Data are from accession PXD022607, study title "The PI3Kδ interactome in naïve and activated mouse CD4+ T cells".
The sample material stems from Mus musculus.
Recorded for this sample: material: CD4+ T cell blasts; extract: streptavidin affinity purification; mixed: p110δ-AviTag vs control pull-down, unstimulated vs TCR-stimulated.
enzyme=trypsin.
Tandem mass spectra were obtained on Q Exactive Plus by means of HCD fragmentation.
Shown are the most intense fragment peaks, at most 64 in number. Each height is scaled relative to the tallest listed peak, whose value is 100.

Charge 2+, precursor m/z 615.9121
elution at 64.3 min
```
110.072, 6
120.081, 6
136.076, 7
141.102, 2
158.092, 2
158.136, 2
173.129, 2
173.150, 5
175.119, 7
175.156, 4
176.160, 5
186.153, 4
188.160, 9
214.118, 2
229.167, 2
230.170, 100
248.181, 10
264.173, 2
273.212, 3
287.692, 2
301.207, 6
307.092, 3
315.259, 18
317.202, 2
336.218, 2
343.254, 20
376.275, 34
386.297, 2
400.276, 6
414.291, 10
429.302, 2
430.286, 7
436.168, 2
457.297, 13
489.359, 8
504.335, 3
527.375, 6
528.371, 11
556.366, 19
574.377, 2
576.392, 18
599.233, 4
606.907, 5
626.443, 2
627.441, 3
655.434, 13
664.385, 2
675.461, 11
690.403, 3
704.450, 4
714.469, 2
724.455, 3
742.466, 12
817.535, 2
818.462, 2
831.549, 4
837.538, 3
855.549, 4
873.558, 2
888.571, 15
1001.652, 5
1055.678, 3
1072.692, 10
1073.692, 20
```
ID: [+229.1629]-LGGVVSIK[+229.1629] (confident)
Mods: a TMT 6/10/11-plex tag on the N-terminus and a TMT 6/10/11-plex tag on K8 | Calculated monoisotopic mass: 1229.8113 Da | Backbone bonds with an ion: 7 of 7 | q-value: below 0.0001 | Taxon: Mus musculus
Peak labels: 230.170 -> tag ion | 376.275 -> y_1 | 343.254 -> b_1 | 556.366 -> b_4 | 576.392 -> y_3 | 315.259 -> a_1 | 888.571 -> y_7 | 457.297 -> b_3 | 655.434 -> b_5 | 742.466 -> b_6 | 528.371 -> a_4 | 675.461 -> y_4 | 489.359 -> y_2 | 400.276 -> b_2 | 606.907 -> precursor-H2O²⁺ | 855.549 -> b_7 | 831.549 -> y_6 | 724.455 -> b_6-H2O | 837.538 -> b_7-H2O | 627.441 -> a_5 | 214.118 -> internal-GGV | 429.302 -> a_3 | 714.469 -> a_6